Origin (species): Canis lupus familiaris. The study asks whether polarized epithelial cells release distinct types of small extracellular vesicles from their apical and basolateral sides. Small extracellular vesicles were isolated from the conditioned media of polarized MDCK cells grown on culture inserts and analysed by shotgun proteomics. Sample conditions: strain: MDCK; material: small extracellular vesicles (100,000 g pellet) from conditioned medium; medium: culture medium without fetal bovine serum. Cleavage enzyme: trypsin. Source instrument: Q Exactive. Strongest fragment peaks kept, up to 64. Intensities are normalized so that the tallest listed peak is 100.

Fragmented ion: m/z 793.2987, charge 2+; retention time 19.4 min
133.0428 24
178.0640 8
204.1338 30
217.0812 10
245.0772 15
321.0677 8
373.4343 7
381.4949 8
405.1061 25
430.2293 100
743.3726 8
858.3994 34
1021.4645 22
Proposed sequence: DEC[Carbamidomethyl]C[Carbamidomethyl]YDANQPEGK
Confidence: 99%
Other contenders: none found
Modifications: carbamidomethylation on C3 and carbamidomethylation on C4
Formula: C62H92N18O27S2
Theoretical neutral mass: 1584.5821 Da
Explained intensity: 92%
Backbone bonds with an ion: 7 of 12
Species: Canis lupus
Residues whose order the peaks leave open: D1-E2, A7-Q9, P10-E11, G12-K13
Explained peaks: 430.2293: y4, 858.3994: y8, 204.1338: y2, 405.1061: b3, 133.0428: imm(C(cam)), 1021.4645: y9, 245.0772: b2, 217.0812: a2, 743.3726: y7, 321.0677: int(C[Carbamidomethyl]C[Carbamidomethyl])